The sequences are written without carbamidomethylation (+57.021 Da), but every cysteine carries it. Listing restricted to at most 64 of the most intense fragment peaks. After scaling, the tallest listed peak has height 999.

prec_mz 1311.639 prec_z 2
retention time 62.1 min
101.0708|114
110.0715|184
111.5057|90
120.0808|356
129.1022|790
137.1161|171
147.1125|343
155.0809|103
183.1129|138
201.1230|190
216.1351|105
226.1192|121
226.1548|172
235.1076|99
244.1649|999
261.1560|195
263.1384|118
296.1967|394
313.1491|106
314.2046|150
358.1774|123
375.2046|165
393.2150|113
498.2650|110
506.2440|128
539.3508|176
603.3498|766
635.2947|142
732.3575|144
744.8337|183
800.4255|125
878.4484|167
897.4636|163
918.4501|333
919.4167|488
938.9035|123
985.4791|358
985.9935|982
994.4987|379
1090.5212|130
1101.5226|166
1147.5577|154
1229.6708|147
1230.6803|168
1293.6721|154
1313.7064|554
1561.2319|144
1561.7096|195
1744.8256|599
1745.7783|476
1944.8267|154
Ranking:
#1 VTLFSDSKPLGSEDIDNQGLMMPK (confidence 90%)
Formula: C113H184N28O39S2
Bond coverage: 8 of 23
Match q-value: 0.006
From protein: Ribosome biogenesis protein BMS1 homolog (BMS1, Q14692)
Protein positions: 392-415
Taxon: Homo sapiens
Precursor neutral mass: 2621.263 Da
Labelled peaks: imm(Q) 101.0708, imm(F) 120.0808, y1-H2O 129.1022, y1 147.1125, b2-H2O 183.1129, b2 201.1230, y2-H2O 226.1548, y2 244.1649, b3-H2O 296.1967, b3 314.2046, y3-NH3 358.1774, y3 375.2046, y4 506.2440, b7-H2O 732.3575, y8 918.4501, y16 1744.8256

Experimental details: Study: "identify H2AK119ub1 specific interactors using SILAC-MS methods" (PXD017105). Taxonomy: Homo sapiens. The sample: strain: HEK293T; material: nuclear extract pull-down; extract: mononucleosome pull-down, in-gel digest; bait: H2AK119ub1 mononucleosome and unmodified H2A mononucleosome mixed. Protein cleavage by trypsin. Mass spectrometer: Q Exactive. Fragmentation method: HCD.